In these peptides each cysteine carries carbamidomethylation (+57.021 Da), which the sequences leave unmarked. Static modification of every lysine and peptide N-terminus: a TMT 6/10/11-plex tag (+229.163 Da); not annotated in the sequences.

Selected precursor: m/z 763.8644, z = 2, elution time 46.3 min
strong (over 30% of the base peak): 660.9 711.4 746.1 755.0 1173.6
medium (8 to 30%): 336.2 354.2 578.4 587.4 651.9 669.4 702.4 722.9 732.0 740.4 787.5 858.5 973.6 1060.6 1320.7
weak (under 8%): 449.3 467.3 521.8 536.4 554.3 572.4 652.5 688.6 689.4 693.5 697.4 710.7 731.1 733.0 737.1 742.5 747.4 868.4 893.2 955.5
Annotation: y3 +M[+15.9949]TS (354.2), y4 +L (467.3), y6 +DS (669.4), y7 +A (740.4), y8 +Q (868.4), b3 +DLN (572.4), b5 +SQ (787.5), b6 +A (858.5), b7 +D (973.6), b8 +S (1060.6), b9 +L (1173.6), b10 +M[+15.9949] (1320.7), y3-H2O (336.2), y4-H2O (449.3), y5-H2O (536.4), p-H2O^2+ (755.0)
Putative peptide: DLNSQADSLM[+15.9949]TS 99%
Modified residues: oxidation on M10 | Precursor error: +0.6 ppm | Matched intensity: 46% | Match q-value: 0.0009 | Neutral mass: 1525.714 Da | Peptide ends: one end was not made by the enzyme | Order not shown by the fragments: D1-N3, T11-S12

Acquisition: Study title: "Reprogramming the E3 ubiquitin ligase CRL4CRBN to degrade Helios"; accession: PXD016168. The sample originates from Homo sapiens. Recorded for this sample: run type: fraction series; strain: Jurkat; material: cells; health: T-cell acute lymphoblastic leukemia cell line; time: 4 hours; tmt channels: vehicle (DMSO) x3, ALV1 1 µM, ALV2 1 µM; fraction: 22. The peptides come from proteins digested with trypsin. Spectra were acquired by CID fragmentation; the instrument was Orbitrap Fusion Lumos. Fragment masses are of low resolution, good to about 0.5 m/z.